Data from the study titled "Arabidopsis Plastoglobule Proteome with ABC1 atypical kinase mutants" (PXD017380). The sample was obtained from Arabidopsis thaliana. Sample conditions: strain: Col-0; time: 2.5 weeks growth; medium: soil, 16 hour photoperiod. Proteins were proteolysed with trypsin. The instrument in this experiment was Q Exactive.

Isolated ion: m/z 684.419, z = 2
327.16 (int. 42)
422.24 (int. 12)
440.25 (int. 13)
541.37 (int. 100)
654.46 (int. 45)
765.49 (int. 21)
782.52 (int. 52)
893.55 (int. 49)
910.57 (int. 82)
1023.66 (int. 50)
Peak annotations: y5 (541.37), y6 +L (654.46), y7 +Q (782.52), y8 +Q (910.57), y9 +L (1023.66), y7-NH3 (765.49), y8-NH3 (893.55), b5-H2O (440.25)
Assignment: AATTLQQLPALIK (probable)
Modifications: none
Chemical formula: C62H110N16O18
Calculated monoisotopic mass: 1366.8184 Da
Backbone bonds with an ion: 5 of 12
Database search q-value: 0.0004
Neutral mass: 1366.823 Da
Specificity: one end was not made by the enzyme